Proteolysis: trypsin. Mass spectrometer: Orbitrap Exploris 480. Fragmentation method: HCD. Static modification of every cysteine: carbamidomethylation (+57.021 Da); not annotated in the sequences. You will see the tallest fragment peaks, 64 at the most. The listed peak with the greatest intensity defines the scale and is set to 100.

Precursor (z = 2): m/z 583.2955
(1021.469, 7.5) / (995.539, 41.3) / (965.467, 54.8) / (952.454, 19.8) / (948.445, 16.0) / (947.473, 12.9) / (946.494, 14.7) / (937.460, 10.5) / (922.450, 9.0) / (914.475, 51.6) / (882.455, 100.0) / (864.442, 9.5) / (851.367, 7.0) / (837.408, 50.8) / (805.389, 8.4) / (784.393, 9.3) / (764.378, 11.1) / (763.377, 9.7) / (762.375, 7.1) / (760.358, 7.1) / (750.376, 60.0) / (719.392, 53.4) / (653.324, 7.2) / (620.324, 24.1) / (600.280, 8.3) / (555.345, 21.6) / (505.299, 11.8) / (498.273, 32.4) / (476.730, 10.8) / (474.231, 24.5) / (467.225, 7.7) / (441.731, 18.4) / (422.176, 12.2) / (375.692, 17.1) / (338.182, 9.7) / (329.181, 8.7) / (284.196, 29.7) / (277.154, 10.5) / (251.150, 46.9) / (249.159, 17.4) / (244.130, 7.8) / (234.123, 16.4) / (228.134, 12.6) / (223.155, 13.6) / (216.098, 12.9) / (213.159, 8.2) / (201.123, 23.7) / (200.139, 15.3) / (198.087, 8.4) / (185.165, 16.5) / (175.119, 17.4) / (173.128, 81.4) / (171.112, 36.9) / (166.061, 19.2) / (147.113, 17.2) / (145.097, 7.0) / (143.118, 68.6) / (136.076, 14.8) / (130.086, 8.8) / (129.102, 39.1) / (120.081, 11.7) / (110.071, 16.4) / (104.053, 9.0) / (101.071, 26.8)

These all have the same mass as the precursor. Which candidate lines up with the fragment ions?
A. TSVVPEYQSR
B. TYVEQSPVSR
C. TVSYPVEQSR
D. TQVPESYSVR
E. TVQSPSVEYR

Candidate E.

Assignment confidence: 0.99
Matched peaks: immonium Q 101.07 | immonium Y 136.08 | a2 173.13 | y1 175.12 | b2 201.12 | b3 329.18 | y2 338.18 | y6^2+ 375.69 | y3 467.23 | y8-H2O^2+ 474.23 | y5 653.32 | y6 750.38 | y7 837.41 | y8-NH3 948.45 | y8 965.47
Further peaks fit a co-eluting peptide: GIIYVDKTEK [z=2] - y1 147.11 | b2 171.11 | b3 284.20 | y4 505.30 | y5 620.32 | y6 719.39 | y7 882.46 | y8 995.54